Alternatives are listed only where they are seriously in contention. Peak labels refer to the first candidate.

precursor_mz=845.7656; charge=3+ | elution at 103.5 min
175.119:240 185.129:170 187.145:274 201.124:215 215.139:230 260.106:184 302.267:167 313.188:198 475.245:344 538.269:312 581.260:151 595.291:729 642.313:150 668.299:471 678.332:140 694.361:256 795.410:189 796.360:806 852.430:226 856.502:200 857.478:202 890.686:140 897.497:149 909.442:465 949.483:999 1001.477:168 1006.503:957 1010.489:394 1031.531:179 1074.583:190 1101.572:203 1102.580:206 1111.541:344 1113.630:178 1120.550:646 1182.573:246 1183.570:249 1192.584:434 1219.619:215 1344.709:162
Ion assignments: y4 = 538.269; y5 = 595.291; y6 = 694.361; y7 = 795.410; y8 = 852.430; y9 = 949.483; y9²⁺ = 475.245; y10 = 1006.503; y11 = 1192.584; b2 = 185.129; b3 = 313.188; b10 = 1101.572; internal-SL = 201.124; b10 isotope = 1102.580
Assignment: LAQPLC(pam)SLFGLEWGPGTVGPYMK
Probability: 0.70
Alternatives: something else - 0.30
Precursor neutral mass: 2534.275 Da

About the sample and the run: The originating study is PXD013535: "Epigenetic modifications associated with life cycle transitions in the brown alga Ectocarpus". The biological material was derived from Ectocarpus siliculosus. Sample conditions: strain: Ec32; material: histones from isolated nuclei; extract: acid-extracted histones, SDS-PAGE gel band, protease digest. Digestion enzyme: trypsin. The spectra come from Q Exactive HF-X, and fragmentation was by HCD.